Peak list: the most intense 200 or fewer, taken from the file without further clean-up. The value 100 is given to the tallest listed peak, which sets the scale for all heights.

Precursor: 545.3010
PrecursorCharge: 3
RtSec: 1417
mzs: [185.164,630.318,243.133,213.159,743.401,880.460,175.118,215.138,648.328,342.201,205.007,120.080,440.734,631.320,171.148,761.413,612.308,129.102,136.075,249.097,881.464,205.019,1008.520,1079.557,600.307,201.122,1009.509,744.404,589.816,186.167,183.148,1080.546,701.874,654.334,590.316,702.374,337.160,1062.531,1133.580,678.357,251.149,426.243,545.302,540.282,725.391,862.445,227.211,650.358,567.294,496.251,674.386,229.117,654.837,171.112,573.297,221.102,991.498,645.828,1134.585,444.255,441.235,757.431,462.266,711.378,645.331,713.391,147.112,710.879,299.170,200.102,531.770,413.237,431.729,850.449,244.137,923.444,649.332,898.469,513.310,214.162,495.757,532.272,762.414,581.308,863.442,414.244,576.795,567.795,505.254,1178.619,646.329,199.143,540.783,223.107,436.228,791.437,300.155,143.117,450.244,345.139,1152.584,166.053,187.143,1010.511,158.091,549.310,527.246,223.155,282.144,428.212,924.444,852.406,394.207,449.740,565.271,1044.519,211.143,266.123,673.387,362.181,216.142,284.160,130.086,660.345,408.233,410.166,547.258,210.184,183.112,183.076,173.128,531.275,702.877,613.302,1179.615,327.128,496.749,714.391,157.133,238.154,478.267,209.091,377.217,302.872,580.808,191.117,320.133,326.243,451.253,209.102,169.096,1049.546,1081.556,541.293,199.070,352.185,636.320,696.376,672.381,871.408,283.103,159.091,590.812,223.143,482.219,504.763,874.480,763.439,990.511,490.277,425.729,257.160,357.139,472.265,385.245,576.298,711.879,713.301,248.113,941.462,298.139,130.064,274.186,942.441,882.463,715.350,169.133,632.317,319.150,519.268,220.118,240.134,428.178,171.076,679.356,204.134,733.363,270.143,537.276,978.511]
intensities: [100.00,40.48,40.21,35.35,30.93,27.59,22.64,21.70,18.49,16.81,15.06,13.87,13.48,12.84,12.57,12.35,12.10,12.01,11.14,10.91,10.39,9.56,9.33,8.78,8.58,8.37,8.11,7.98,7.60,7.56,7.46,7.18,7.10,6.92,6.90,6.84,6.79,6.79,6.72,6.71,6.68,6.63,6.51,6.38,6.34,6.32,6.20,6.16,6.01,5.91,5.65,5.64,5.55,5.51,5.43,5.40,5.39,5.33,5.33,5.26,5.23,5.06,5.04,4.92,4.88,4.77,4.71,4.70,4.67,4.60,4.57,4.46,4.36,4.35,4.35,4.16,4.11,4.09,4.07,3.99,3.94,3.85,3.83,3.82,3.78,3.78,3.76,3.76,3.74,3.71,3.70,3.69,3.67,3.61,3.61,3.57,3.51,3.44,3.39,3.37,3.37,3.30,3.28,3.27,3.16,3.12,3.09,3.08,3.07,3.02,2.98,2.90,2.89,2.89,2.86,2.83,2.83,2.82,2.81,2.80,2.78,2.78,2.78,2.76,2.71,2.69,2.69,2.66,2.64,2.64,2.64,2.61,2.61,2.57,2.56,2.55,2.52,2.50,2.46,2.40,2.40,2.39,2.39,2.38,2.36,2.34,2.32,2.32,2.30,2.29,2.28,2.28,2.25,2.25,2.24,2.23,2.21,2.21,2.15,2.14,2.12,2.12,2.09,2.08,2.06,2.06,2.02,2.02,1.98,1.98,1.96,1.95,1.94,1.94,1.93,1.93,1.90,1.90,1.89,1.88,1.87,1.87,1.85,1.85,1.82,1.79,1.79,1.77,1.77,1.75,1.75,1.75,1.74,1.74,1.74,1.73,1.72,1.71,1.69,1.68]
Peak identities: 175.118 -> y1 +R | 274.186 -> y2 +V | 462.266 -> y4 +ST | 648.328 -> y6 +GE | 761.413 -> y7 +L | 898.469 -> y8 +H | 449.740 -> y8 2+ | 1009.509 -> y9 +Q[Ammonia-loss] | 505.254 -> y9 2+ | 1080.546 -> y10 +A | 711.378 -> y13 2+ +LEV | 213.159 -> b2 +LV | 326.243 -> b3 +L | 158.091 -> y1-NH3 | 257.160 -> y2-NH3 | 444.255 -> y4-H2O | 573.297 -> y5-H2O | 630.318 -> y6-H2O | 743.401 -> y7-H2O | 880.460 -> y8-H2O | 440.734 -> y8-H2O 2+ | 991.498 -> y9-H2O | 496.251 -> y9-H2O 2+ | 1062.531 -> y10-H2O | 531.770 -> y10-H2O 2+ | 581.308 -> y11-H2O 2+ | 645.828 -> y12-H2O 2+ | 185.164 -> a2 | 545.302 -> p 3+ | 143.117 -> internal VA-CO | 171.112 -> internal VA | 173.128 -> internal TV-CO | 183.076 -> internal AQ[Ammonia-loss] | 183.112 -> internal TV-H2O | 201.122 -> internal TV | 215.138 -> internal LE-CO | 221.102 -> internal Q[Ammonia-loss]H-CO | 223.155 -> internal HL-CO | 229.117 -> internal EV | 243.133 -> internal LE | 249.097 -> internal Q[Ammonia-loss]H | 251.149 -> internal HL | 282.144 -> internal VAQ[Ammonia-loss] | 300.155 -> internal EVA | 320.133 -> internal AQ[Ammonia-loss]H | 342.201 -> internal VLE | 362.181 -> internal Q[Ammonia-loss]HL | 413.237 -> internal LEVA | 186.167 -> a2 13C | 214.162 -> b2 13C | 216.142 -> internal LE-CO 13C | 244.137 -> internal LE 13C | 441.235 -> y8-H2O 2+ 13C | 496.749 -> y9-H2O 2+ 13C | 532.272 -> y10-H2O 2+ 13C | 631.320 -> y6-H2O 13C | 646.329 -> y12-H2O 2+ 13C | 649.332 -> y6 13C | 711.879 -> y13 2+ 13C | 744.404 -> y7-H2O 13C | 762.414 -> y7 13C | 881.464 -> y8-H2O 13C | 882.463 -> y8-H2O 13C2 | 1010.511 -> y9 13C | 1081.556 -> y10 13C
Leading candidate: LVLEVAQ[Ammonia-loss]HLGESTVR (confidence 0.75)
Measured neutral mass: 1632.881 Da

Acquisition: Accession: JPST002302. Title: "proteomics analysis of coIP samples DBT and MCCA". This one is from Mus musculus. Experimental condition: genotype: wild type; treatment: anti-DBT antibody pull-down. The protein sample was treated with trypsin for digestion. Fragmentation was carried out by HCD, with Q Exactive as the instrument.